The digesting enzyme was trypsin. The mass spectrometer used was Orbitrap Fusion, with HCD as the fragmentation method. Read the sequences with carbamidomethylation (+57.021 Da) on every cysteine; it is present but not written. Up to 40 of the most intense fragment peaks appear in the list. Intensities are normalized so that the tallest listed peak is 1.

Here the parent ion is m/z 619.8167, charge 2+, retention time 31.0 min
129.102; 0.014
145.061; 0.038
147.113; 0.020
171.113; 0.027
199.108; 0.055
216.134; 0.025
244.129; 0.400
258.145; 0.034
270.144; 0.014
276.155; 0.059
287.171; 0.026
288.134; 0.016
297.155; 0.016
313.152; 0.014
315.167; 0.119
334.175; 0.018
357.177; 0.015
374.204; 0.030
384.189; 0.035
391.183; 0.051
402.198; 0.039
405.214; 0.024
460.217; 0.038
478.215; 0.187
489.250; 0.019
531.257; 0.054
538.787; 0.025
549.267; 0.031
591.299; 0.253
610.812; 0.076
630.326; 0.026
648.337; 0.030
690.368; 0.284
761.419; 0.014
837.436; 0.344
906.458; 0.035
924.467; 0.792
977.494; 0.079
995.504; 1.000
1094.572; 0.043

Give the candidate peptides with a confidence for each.
SGVASFVLSDEK
Certainty: 99%

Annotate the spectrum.
y_1-H2O = 129.102, b_2 = 145.061, y_1 = 147.113, VA internal = 171.113, a_3 = 216.134, b_3 = 244.129, y_2-H2O = 258.145, y_2 = 276.155, a_4 = 287.171, b_4-H2O = 297.155, b_4 = 315.167, SFV internal = 334.175, a_5 = 374.204, b_5-H2O = 384.189, y_3 = 391.183, b_5 = 402.198, VASF internal = 405.214, y_4 = 478.215, y_9-H2O++ = 489.250, b_6-H2O = 531.257, y_10-H2O++ = 538.787, b_6 = 549.267, y_5 = 591.299, prec-H2O++ = 610.812, b_7-H2O = 630.326, b_7 = 648.337, y_6 = 690.368, b_8 = 761.419, y_7 = 837.436, y_8-H2O = 906.458, y_8 = 924.467, y_9-H2O = 977.494, y_9 = 995.504, y_10 = 1094.572

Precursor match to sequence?
theoretical_mz=619.8168; error=-0.1 ppm.

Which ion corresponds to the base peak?
Identity of m/z 995.504: y_9 - the last 9 residues (ASFVLSDEK), charge 1+.

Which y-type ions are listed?
y1, y2, y3, y4, y5, y6, y7, y8, y9 and y10.